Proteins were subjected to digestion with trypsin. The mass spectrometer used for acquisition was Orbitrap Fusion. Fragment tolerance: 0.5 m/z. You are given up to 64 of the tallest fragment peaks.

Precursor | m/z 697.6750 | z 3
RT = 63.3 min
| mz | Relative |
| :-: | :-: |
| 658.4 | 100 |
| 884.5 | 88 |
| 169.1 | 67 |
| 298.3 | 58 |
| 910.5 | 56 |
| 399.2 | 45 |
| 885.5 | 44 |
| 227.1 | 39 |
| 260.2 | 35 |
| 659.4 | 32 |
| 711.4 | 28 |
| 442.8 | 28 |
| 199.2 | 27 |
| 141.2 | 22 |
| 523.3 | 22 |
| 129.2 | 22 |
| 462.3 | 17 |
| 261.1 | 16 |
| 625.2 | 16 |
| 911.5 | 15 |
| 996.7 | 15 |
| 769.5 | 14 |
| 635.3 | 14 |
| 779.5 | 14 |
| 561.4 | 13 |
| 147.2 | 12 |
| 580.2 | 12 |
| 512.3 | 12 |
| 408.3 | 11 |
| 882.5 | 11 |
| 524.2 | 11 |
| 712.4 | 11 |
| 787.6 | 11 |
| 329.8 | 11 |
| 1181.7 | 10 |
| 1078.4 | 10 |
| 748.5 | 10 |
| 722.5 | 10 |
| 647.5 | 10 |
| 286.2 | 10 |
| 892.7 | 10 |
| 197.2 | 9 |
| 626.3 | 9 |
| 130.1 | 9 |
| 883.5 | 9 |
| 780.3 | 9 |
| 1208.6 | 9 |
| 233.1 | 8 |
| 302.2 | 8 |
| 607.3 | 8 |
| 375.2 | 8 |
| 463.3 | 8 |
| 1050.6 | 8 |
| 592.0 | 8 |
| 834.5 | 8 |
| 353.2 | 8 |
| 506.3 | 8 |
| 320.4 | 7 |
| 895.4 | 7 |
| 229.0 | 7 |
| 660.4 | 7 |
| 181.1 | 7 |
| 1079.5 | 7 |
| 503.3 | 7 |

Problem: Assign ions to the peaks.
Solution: y1 +K at 147.2; y2 +I at 260.2; y3 +D at 375.2; y4 +S at 462.3; y5 +V at 561.4; y6 +P at 658.4; y6++ at 329.8; y7 +E at 787.6; y8 +P at 884.5; y8++ at 442.8; y11 +PAE at 1181.7; b5 at 607.3; b6 +D at 722.5; b7 +G at 779.5; b8 +M at 910.5; b10 +PA at 1078.4; y1-H2O at 129.2; y7-H2O at 769.5; a10 at 1050.6; y6 isotope at 659.4; b7 isotope at 780.3; y8 isotope at 885.5; b8 isotope at 911.5; b10 isotope at 1079.5

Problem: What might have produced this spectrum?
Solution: KAPYFDGMPAEPEPVSDIK - 0.99

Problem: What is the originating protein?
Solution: Aconitate hydratase A (acnA, A0QX20), residues 686 to 704.